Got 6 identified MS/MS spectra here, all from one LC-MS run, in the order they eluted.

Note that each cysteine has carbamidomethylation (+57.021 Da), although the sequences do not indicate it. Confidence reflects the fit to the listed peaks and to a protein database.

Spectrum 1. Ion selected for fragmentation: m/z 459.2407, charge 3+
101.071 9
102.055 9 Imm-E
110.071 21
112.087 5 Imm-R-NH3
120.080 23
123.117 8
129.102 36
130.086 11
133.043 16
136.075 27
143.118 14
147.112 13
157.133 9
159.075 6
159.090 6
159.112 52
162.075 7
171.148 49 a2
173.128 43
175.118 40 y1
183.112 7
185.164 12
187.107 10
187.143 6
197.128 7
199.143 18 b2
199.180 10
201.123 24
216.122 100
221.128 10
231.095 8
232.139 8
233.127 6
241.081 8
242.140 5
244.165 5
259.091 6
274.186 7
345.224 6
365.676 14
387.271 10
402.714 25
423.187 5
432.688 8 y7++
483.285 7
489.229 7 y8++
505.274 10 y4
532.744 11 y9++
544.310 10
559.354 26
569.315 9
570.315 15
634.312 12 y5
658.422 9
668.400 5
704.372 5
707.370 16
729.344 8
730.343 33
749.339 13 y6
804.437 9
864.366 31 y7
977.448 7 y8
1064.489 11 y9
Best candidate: VVLSIDDESKDR
Confidence: very strong, 99%
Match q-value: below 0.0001
Protein: Shikimate dehydrogenase (NADP(+)) (PHATRDRAFT_45535, B7FY07)
Species: Phaeodactylum tricornutum
Order taken from the database: S9-D11

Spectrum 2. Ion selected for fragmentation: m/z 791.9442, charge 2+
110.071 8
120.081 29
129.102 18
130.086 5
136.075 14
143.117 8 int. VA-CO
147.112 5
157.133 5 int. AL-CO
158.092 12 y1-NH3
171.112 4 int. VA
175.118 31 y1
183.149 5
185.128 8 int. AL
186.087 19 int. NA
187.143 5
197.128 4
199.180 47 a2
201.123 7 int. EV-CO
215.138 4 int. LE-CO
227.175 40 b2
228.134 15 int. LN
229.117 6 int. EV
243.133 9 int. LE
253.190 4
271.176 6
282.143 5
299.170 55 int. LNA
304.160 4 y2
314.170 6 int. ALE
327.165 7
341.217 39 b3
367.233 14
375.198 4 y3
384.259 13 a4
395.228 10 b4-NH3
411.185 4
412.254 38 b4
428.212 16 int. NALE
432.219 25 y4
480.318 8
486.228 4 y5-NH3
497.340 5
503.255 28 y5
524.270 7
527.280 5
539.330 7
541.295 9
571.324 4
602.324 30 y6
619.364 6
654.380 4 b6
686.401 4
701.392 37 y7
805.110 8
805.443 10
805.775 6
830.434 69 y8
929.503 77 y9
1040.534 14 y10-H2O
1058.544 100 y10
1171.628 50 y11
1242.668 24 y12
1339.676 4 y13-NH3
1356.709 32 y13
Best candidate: ILNALEVEVVAGAER
Confidence: very strong, 99%
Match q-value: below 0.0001
Protein: ATP synthase subunit beta (atpB, B7FS46)
Species: Phaeodactylum tricornutum
Order taken from the database: none

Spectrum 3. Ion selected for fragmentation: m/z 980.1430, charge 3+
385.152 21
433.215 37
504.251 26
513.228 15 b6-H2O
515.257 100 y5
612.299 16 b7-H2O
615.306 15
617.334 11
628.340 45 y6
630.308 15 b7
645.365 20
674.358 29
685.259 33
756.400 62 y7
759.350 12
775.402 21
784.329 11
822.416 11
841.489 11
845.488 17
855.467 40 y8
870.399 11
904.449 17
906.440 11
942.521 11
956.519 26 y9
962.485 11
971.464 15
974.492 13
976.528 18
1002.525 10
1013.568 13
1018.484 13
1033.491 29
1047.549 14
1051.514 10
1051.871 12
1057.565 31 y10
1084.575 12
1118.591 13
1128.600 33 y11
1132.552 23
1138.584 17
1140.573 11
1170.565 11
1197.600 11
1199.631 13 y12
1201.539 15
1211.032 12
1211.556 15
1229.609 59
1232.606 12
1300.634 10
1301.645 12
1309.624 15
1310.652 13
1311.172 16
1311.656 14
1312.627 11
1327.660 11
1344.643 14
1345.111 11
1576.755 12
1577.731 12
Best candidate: SEGGSIVFQEQEGIDYAATTVQLPGGER
Confidence: strong, 90%
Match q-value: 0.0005
Order taken from the database: S1-V7, F8-Y16, P24-R28

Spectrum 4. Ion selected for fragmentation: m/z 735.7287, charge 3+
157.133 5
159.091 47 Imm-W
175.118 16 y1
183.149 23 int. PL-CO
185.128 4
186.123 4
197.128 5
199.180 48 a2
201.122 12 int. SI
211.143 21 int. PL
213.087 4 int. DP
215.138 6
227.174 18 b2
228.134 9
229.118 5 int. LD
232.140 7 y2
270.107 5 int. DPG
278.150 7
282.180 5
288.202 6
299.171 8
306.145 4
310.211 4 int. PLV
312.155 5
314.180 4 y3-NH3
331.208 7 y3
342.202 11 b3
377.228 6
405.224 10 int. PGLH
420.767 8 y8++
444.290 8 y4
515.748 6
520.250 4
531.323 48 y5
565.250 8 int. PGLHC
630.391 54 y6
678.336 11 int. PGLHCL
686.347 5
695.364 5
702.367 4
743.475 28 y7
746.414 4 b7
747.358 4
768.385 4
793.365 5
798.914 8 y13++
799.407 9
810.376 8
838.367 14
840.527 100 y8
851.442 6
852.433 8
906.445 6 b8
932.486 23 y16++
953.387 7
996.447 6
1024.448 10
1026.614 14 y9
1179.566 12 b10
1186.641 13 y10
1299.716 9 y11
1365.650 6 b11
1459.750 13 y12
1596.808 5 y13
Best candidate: LLDPGLHCLCWPLVSIVGR
Confidence: very strong, 99%
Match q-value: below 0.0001
Protein: Band 7 domain-containing protein (PTTT1_LOCUS55582, A0A8J9XDT1)
Species: Phaeodactylum tricornutum
Order taken from the database: P4-L6

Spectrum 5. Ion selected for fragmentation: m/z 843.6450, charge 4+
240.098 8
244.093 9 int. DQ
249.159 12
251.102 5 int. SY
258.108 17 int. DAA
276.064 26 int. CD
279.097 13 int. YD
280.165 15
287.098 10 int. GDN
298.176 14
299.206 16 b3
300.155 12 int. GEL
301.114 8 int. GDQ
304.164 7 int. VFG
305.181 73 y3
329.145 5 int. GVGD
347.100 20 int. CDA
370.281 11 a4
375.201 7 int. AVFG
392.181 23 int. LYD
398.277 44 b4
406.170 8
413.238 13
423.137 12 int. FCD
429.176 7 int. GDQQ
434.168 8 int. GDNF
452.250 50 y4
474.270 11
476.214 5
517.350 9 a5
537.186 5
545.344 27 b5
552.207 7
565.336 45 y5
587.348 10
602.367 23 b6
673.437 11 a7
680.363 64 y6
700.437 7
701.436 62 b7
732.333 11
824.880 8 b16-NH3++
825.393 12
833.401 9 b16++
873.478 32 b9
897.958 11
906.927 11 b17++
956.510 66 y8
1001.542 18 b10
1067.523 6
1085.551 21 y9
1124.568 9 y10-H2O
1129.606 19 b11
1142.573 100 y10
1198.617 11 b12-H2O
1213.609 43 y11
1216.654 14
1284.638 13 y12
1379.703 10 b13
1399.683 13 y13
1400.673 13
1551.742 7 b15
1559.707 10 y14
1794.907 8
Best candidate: KVAVFGVGDQQSYGDNFCDAAGELYDLFSAK
Confidence: very strong, 99%
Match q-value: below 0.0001
Protein: Flavodoxin-like domain-containing protein (PTTT1_LOCUS35102, A0A8J9X989)
Species: Phaeodactylum tricornutum
Order taken from the database: K1-A3, G8-D9, S12-Y13, G14-D15, L24-Y25, S29-K31

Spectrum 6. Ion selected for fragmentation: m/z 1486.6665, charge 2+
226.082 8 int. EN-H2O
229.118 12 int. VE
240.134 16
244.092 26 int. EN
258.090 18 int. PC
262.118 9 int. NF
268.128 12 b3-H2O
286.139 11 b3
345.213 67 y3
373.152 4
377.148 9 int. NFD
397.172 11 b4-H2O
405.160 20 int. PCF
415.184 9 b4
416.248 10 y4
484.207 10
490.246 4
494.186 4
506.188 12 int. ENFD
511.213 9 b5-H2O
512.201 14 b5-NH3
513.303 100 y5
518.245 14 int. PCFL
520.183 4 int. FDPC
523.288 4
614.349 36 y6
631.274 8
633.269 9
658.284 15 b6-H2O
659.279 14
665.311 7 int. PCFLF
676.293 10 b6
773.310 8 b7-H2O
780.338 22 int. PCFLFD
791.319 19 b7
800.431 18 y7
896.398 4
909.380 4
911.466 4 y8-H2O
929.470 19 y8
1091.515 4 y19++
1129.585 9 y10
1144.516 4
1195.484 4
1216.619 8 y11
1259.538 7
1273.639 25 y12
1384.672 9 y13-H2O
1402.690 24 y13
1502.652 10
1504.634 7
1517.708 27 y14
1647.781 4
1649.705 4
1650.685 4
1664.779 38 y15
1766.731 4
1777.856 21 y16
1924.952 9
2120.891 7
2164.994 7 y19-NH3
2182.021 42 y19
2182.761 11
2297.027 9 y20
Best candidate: EGVENFDPCFLFDEGSSIEWTPAPTK
Confidence: very strong, 99%
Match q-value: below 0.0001
Protein: Phosphoribulokinase (Prk, B5Y5F0)
Species: Phaeodactylum tricornutum
Order taken from the database: E1-V3, N5-F6, P8-F10, S17-I18, P24-K26

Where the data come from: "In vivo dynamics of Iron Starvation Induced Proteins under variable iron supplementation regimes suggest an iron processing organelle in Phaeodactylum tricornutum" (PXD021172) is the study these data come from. The biological material was derived from Phaeodactylum tricornutum. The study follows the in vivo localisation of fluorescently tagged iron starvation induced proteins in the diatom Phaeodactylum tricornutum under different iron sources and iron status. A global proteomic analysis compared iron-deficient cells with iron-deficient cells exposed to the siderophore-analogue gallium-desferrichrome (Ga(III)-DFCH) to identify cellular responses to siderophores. Conditions of this sample: material: cells. The digestion used trypsin. The measurements were made on Q Exactive Plus.